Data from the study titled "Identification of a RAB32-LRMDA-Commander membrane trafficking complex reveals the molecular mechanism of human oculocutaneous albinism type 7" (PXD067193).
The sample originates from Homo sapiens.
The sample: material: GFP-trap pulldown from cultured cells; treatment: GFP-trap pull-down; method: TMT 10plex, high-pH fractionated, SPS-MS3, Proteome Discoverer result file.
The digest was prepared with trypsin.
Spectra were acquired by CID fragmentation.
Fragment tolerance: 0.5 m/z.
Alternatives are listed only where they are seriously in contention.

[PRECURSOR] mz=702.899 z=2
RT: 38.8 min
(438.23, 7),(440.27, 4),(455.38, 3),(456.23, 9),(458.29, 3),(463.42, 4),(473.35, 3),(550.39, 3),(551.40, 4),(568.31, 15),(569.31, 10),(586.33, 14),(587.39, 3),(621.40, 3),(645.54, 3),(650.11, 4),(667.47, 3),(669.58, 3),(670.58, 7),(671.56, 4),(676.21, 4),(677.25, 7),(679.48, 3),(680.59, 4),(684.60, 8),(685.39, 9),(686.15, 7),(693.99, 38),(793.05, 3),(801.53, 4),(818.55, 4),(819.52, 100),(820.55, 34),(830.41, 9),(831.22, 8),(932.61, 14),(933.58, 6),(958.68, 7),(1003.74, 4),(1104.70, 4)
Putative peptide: QTATALPTGTSK(tmt)
P(correct): 99%
Other possibilities: none found
Elemental formula: C57[13C]4H106N15[15N]O21
Backbone bonds with an ion: 6 of 11
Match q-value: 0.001
Taxon: Homo sapiens
Measured neutral mass: 1403.783 Da
Order not fixed by the main ion series: Q1-A3, P7-T8, G9-T10, S11-K12
Identified fragments:
463.42  y2
621.40  y4
819.52  y6
932.61  y7
1003.74  y8
1104.70  y9
473.35  b5
586.33  b6
801.53  y6-H2O
455.38  b5-H2O
456.23  b5-NH3
568.31  b6-H2O
693.99  p-H2O^2+
587.39  b6 isotope
820.55  y6 isotope
933.58  y7 isotope